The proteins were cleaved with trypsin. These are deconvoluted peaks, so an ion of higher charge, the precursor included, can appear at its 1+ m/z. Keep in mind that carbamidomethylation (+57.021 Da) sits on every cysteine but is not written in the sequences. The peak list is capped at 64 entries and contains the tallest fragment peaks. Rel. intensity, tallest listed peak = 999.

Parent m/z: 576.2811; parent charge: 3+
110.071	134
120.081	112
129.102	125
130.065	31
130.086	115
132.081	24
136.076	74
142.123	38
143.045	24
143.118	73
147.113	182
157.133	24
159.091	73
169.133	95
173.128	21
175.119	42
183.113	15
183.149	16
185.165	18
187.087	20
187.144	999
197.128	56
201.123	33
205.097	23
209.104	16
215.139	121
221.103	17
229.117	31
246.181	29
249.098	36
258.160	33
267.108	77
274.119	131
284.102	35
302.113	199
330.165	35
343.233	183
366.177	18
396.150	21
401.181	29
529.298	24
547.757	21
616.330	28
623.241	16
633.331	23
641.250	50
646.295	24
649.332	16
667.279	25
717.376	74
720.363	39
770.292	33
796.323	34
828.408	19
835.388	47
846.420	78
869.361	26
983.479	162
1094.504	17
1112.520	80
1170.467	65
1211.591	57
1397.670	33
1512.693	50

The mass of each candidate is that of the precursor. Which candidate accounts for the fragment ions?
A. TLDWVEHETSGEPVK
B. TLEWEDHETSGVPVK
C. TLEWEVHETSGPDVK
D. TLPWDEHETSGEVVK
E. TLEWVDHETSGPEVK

A fits best.

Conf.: 99%
Ion assignments:
  110.071 H immonium
  129.102 y1-H2O
  130.086 y1-NH3
  147.113 y1
  159.091 W immonium
  187.144 a2
  197.128 b2-H2O
  201.123 internal-LD-CO
  215.139 b2
  229.117 internal-LD
  246.181 y2
  249.098 internal-EH-H2O
  267.108 internal-EH
  274.119 internal-DW-CO
  302.113 internal-DW
  330.165 b3
  343.233 y3
  366.177 internal-VEH
  396.150 internal-EHE
  401.181 internal-DWV
  529.298 y5
  547.757 y10-H2O²⁺
  616.330 y6
  717.376 y7
  828.408 y8-H2O
  846.420 y8
  983.479 y9
  1094.504 y10-H2O
  1112.520 y10
  1211.591 y11
  1397.670 y12
  1512.693 y13